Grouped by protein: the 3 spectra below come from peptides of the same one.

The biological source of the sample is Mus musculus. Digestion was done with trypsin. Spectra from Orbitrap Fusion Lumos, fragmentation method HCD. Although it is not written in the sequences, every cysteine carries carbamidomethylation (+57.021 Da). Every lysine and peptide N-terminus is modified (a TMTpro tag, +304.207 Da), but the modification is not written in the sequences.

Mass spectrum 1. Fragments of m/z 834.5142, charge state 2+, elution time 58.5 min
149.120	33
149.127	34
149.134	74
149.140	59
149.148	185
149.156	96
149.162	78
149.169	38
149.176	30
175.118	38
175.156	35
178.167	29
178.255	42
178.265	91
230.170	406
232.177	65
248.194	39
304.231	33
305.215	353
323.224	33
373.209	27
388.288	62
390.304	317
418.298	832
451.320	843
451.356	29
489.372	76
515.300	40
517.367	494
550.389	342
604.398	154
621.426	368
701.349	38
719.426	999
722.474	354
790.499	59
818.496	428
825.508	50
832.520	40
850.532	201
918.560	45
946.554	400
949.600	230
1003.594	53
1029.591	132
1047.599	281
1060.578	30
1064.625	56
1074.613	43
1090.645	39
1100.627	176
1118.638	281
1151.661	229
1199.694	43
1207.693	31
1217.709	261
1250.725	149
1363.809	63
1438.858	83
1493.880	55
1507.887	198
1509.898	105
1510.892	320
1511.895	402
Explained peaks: y1 = 451.32, y2 = 550.39, y3 = 621.43, y4 = 722.47, y5 = 850.53, y6 = 949.60, y7 = 1064.63, y8 = 1151.66, y9 = 1250.73, b1 = 418.30, b2 = 517.37, b3 = 604.40, b4 = 719.43, b5 = 818.50, b6 = 946.55, b7 = 1047.60, b8 = 1118.64, b9 = 1217.71, y5-H2O = 832.52, b7-H2O = 1029.59, b8-H2O = 1100.63, b9-H2O = 1199.69, a1 = 390.30, a2 = 489.37, a5 = 790.50, a6 = 918.56, a8 = 1090.65, parent-H2O++ = 825.51, tag ion = 305.22
Ranking:
  LVSDVQTAVK (99%)

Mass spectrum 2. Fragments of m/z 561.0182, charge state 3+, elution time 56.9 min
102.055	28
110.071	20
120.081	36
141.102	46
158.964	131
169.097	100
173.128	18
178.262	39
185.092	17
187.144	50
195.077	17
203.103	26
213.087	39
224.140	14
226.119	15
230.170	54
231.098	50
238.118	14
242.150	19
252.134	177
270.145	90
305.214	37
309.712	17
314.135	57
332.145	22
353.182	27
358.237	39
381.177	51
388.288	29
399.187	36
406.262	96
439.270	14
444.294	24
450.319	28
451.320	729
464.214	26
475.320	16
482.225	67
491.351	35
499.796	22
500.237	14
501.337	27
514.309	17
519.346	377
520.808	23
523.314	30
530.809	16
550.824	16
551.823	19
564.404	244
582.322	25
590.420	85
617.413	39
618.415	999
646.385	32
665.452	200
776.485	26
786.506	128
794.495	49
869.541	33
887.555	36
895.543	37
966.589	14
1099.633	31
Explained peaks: y1 = 451.32, y2 = 564.40, y3 = 665.45, y4 = 794.50, y5 = 895.54, y6 = 966.59, b1 = 406.26, b2 = 519.35, b3 = 618.42, b5 = 786.51, b6 = 887.56, y4-H2O = 776.49, y5-H2O++ = 439.27, y7-H2O++ = 523.31, b2-H2O = 501.34, b6-H2O = 869.54, b8-H2O = 1099.63, a2 = 491.35, a3 = 590.42, internal PA-CO = 141.10, internal PA = 169.10, internal TE-CO = 203.10, internal TE-H2O = 213.09, internal TE = 231.10, internal PAT-H2O = 252.13, internal PAT = 270.15, internal TET-H2O = 314.14, internal TET = 332.15, internal PATE = 399.19, internal PATET = 500.24, immonium E = 102.06, tag ion = 305.21
Ranking:
  TLVPATETIK (99%)

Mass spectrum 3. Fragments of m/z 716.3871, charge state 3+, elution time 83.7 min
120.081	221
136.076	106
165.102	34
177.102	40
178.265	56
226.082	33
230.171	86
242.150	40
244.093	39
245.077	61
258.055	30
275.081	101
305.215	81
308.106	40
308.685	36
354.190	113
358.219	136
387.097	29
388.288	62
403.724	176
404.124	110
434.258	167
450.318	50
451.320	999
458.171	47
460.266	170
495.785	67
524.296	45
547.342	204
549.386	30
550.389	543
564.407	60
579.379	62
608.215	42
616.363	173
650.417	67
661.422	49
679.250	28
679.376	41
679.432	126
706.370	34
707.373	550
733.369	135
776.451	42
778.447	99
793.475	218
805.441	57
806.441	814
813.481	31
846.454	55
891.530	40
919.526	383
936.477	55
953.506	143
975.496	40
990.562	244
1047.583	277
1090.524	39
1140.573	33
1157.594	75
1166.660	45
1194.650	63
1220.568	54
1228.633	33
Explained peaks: y1 = 451.32, y2 = 550.39, y3 = 679.43, y4 = 793.48, y5 = 953.51, y7 = 1157.59, y8 = 1228.63, b1 = 434.26, b2 = 547.34, b3 = 707.37, b4 = 806.44, b5 = 919.53, b6 = 990.56, b7 = 1047.58, b8 = 1194.65, y3-H2O = 661.42, y4-NH3 = 776.45, y5-NH3 = 936.48, y7-NH3 = 1140.57, a3 = 679.38, a4 = 778.45, a5 = 891.53, a8 = 1166.66, internal NE-H2O = 226.08, internal LAG = 242.15, internal NE = 244.09, internal CN = 275.08, internal FC = 308.11, internal CNE = 404.12, immonium F = 120.08, tag ion = 305.22
Ranking:
  EICVLAGFCNEVK (99%)

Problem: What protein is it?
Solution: Prosaposin (Psap, Q61207).

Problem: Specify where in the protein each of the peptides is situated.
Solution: LVSDVQTAVK (203-212), EICVLAGFCNEVK (265-277), TLVPATETIK (283-292).

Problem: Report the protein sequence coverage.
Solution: 33 of the 557 residues, or 6%.